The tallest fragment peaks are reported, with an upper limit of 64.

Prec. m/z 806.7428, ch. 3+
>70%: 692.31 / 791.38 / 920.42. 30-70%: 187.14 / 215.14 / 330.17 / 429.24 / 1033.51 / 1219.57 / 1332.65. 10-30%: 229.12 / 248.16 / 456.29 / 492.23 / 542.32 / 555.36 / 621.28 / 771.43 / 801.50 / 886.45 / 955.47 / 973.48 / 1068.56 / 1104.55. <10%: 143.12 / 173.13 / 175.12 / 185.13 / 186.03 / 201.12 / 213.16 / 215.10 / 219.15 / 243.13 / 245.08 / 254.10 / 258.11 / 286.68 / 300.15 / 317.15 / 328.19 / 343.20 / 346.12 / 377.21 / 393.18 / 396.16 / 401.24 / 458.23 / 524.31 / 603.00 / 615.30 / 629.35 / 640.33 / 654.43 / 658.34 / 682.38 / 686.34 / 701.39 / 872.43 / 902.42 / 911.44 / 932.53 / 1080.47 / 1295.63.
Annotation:
- y(8), 920.42
- y(6), 692.31
- y(7), 791.38
- y(11), 1219.57
- a(2), 187.14
- y(9), 1033.51
- b(3), 330.17
- y(12), 1332.65
- b(4), 429.24
- b(2), 215.14
- y(5), 621.28
- b(10)-H2O, 955.47
- y(4), 492.23
- y(2), 248.16
- y(10), 1104.55
- b(5), 542.32
- b(10), 973.48
- b(9), 886.45
- internal ID, 229.12
- b(8), 771.43
- b(11)-H2O, 1068.56
- b(5)-H2O, 524.31
- a(4), 401.24
- internal LS, 201.12
- internal LE, 243.13
- y(8)-H2O, 902.42
- b(6), 629.35
- b(7)-H2O, 682.38
- internal IDA, 300.15
- internal IDV, 328.19
- internal AL, 185.13
- internal DV, 215.10
- y(3), 377.21
- internal VL, 213.16
- internal DET, 346.12
- internal AAD, 258.11
- internal LS-CO, 173.13
- internal ED, 245.08
Sequences that fit:
1) TIDVLSAADSIIDALEVAEDETK, probability 99%
PTMs: none
Chemical formula: C103H172N24O42
Calculated monoisotopic mass: 2417.2061 Da
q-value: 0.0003

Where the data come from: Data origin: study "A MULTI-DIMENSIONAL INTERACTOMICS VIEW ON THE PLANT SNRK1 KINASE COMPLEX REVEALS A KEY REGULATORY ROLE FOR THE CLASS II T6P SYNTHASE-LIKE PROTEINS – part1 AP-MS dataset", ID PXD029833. Taxonomy: Arabidopsis thaliana. The sample was digested using trypsin.